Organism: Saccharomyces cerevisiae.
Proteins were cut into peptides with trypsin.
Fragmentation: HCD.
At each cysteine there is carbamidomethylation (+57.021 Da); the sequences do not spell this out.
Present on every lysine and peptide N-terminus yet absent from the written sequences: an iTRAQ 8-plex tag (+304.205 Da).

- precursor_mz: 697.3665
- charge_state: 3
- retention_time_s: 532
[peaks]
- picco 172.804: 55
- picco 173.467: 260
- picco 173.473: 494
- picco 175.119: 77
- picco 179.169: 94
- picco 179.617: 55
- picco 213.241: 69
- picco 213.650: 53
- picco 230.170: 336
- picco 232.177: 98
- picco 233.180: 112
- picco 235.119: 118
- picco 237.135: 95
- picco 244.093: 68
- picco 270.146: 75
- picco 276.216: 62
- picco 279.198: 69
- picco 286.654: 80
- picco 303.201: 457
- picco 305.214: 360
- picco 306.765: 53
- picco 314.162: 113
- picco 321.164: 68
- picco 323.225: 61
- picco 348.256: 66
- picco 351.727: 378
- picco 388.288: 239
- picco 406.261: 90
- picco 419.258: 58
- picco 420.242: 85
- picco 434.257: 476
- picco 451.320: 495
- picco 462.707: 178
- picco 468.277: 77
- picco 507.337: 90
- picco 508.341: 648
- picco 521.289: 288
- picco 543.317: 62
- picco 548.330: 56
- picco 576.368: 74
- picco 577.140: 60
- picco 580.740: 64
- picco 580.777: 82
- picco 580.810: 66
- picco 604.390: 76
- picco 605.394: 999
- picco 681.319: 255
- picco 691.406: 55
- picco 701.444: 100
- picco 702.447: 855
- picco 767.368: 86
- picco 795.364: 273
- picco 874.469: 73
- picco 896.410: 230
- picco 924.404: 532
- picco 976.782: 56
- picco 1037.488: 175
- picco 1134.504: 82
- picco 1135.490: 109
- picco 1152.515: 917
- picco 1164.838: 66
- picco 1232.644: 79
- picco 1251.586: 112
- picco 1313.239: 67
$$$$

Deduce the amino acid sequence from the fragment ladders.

The 3+ precursor ion, m/z 697.3665, has neutral mass 2089.078 Da.

y ladder (C-terminus first), start = water + proton (19.018):
y1 451.320: +432.302 = K(+304.21)
y2 508.341: +57.021 = G
y3 605.394: +97.053 = P
y4 702.447: +97.053 = P
From: last y ion; to: whole peptide (MH+); difference: 1387.64 = a gap, left open

b series, read from the N-terminus, starting from a proton (1.007):
b1 434.257: +433.250 = E with the terminal +304.21
b2 521.289: +87.032 = S
b3 681.319: +160.030 = C(+57.02)
b4 795.364: +114.045 = N
b5 924.404: +129.040 = E
b6 1037.488: +113.084 = L/I
b7 1152.515: +115.027 = D
b8 1251.586: +99.071 = V

Across the two ladders, b 1251.586 to the complement of y 702.447: 137.06 = H

ESCNEIDVHPPGK is the matched peptide, and its calculated mass is 2089.072 Da. Note that the steps do not separate L from I.

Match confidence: high
Ion assignments:
ion	m/z
y3	605.394
b7	1152.515
y4	702.447
y2	508.341
b5	924.404
y1	451.320
b1	434.257
y3++	303.201
y4++	351.727
whole tag	305.214
b2	521.289
b4	795.364
b3	681.319
a5	896.410
b6	1037.488
int(HP)	235.119
b8	1251.586
b7-NH3	1135.490
int(VH)	237.135
a1	406.261
a4	767.368
b7-H2O	1134.504
int(NE)	244.093